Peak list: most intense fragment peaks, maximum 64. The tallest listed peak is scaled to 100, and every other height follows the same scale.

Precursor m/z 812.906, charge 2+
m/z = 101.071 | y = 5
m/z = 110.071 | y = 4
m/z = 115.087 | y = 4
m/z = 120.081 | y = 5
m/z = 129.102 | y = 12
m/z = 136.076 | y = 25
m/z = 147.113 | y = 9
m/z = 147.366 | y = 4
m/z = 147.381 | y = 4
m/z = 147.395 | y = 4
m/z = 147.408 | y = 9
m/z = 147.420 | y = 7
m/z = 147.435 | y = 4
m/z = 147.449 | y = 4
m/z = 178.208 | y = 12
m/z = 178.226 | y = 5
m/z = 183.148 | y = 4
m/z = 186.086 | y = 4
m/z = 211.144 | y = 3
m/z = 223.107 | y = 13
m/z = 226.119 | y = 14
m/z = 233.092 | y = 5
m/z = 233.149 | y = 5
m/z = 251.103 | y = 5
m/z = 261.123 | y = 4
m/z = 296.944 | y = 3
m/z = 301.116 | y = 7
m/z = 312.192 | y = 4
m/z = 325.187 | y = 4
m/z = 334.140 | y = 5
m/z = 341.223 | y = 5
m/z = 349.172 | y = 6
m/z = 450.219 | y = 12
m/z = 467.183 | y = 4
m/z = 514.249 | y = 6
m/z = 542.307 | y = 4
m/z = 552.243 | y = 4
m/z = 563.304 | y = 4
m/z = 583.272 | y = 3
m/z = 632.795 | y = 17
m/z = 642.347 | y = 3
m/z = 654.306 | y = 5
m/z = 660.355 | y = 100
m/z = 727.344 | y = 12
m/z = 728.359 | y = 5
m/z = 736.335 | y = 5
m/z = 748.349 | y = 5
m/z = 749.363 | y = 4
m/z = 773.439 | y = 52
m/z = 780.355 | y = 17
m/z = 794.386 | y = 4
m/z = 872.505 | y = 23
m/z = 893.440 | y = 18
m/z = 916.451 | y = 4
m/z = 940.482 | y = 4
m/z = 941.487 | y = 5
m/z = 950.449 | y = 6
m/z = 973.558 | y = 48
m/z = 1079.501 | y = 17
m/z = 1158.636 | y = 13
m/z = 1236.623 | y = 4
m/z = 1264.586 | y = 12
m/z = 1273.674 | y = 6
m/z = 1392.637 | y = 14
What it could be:
  YSTDGQTVLPLTSDK 99%
Mods: none
Formula: C70H113N17O27
Calculated monoisotopic mass: 1623.7992 Da
Matched intensity: 59%
Backbone bonds with an ion: 11 of 14
Precursor neutral mass: 1623.797 Da
Specificity: one end was not made by the enzyme
Residues whose order the peaks leave open: Y1-S2, G5-Q6, S13-D14
Fragment annotation:
- 147.113: y1
- 349.172: y3
- 450.219: y4
- 563.304: y5
- 660.355: y6
- 773.439: y7
- 872.505: y8
- 973.558: y9
- 1158.636: y11
- 1273.674: y12
- 251.103: b2
- 467.183: b4
- 129.102: y1-H2O
- 642.347: y6-H2O
- 542.307: y10-H2O(2+)
- 233.092: b2-H2O
- 334.140: b3-H2O
- 223.107: a2
- 183.148: LP-CO internal
- 186.086: GQ internal
- 211.144: LP internal
- 301.116: DGQ internal
- 312.192: PLT internal
- 514.249: PLTSD internal
- 101.071: immonium Q
- 136.076: immonium Y

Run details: Recorded for this sample: run type: standard; material: synthetic tryptic peptide pool. Acquired on Orbitrap Fusion ETD with HCD. The sample consists of synthetic peptides.